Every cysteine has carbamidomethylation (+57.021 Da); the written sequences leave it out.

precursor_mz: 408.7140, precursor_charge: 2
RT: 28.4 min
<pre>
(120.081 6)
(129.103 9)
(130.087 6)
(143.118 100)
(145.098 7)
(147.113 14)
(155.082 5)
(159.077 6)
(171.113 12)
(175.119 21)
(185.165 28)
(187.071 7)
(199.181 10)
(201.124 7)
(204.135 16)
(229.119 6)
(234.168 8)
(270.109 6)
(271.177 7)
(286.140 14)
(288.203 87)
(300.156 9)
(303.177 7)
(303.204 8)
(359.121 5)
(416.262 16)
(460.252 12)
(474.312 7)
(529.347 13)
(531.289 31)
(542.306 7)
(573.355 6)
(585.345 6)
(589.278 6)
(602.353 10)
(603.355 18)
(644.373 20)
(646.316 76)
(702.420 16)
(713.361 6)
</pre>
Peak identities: 175.119 (y1 +R), 288.203 (y2 +L), 460.252 (y4 +GD), 531.289 (y5 +A), 646.316 (y6 +D), 171.113 (b2 +GI), 286.140 (b3 +D), 271.177 (y2-NH3), 143.118 (a2), 159.077 (internal DA-CO), 187.071 (internal DA), 201.124 (internal ID-CO), 229.119 (internal ID), 300.156 (internal IDA), 359.121 (internal DAGD)
Candidate sequences:
1) GIDAGDLR - 0.99
Order taken from the database: G1-I2, G5-D6

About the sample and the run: This sample is of Moorella thermoacetica ATCC 39073 origin. Sample conditions: strain: ATCC 39073. Enzyme used for proteolysis: trypsin. Fragmentation was carried out by HCD, with Orbitrap Fusion Lumos as the instrument.